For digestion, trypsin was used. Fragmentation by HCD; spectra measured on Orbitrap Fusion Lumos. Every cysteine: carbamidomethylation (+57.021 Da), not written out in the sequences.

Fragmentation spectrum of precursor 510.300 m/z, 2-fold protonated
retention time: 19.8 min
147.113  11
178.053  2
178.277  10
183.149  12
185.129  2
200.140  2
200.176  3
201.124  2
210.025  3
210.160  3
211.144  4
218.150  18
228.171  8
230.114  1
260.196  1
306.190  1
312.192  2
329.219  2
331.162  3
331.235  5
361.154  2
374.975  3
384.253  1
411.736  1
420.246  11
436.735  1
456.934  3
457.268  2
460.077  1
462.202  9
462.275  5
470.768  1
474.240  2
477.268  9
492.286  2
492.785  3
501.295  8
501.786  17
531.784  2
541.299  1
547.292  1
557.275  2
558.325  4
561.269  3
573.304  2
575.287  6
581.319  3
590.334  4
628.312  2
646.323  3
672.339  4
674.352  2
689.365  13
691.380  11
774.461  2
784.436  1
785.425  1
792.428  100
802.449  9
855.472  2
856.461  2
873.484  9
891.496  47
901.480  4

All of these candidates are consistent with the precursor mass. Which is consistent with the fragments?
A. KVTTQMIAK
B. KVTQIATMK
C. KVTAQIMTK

It is A, KVTTQMIAK. Matched b and y fragment ions: 14 for A, 7 for B and 8 for C.

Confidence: confident, 99%
Assignments: {"792.428": "y(7)", "891.496": "y(8)", "218.150": "y(2)", "501.786": "parent-NH3^2", "689.365": "b(6)", "691.380": "y(6)", "147.113": "y(1)", "802.449": "b(7)", "462.202": "internal TTQM", "873.484": "b(8)", "228.171": "b(2)", "501.295": "parent-H2O^2", "462.275": "y(4)", "331.235": "y(3)", "672.339": "b(6)-NH3", "558.325": "b(5)", "211.144": "b(2)-NH3", "590.334": "y(5)", "210.160": "b(2)-H2O", "331.162": "internal TTQ", "200.176": "a(2)", "201.124": "y(2)-NH3", "200.140": "y(2)-H2O", "474.240": "internal TQMI", "856.461": "b(8)-NH3", "361.154": "internal TQM", "329.219": "b(3)", "674.352": "y(6)-NH3", "573.304": "y(5)-NH3", "774.461": "a(7)", "185.129": "internal IA", "312.192": "b(3)-NH3", "855.472": "b(8)-H2O", "785.425": "b(7)-NH3", "541.299": "b(5)-NH3", "784.436": "b(7)-H2O", "230.114": "internal TQ"}